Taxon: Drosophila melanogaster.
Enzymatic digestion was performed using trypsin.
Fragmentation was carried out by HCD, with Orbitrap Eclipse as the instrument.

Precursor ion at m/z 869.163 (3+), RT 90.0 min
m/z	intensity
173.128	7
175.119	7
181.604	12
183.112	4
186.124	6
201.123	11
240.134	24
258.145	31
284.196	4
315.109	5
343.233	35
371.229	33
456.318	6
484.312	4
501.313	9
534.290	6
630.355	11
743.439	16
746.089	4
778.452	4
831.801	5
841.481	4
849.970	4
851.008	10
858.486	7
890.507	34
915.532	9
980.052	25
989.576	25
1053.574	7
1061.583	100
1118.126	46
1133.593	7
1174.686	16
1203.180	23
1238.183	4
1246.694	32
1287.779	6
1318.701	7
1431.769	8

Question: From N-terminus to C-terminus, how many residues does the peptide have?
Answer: The peptide is 22 residues long.

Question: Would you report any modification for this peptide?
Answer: Yes, as follows: carbamidomethylation on K14.

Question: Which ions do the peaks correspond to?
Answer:
  173.13 a2
  175.12 y1
  183.11 b2-H2O
  201.12 b2
  240.13 b3-H2O
  258.15 b3
  284.20 internal-GLI
  343.23 a4
  371.23 b4
  456.32 a5
  484.31 b5
  501.31 y4
  630.36 y5
  743.44 y6
  849.97 b15-NH3 2+
  851.01 y14 2+
  858.49 b15 2+
  890.51 y7
  915.53 y15 2+
  980.05 y16 2+
  989.58 y8
  1061.58 y17 2+
  1118.13 y18 2+
  1174.69 y9
  1203.18 y20 2+
  1238.18 y21-NH3 2+
  1246.69 y21 2+
  1287.78 y10
  1318.70 b12
  1431.77 b13

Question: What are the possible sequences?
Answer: {"ISGLIYEETRGVLK(+57.02)VFLENVIR": 0.90}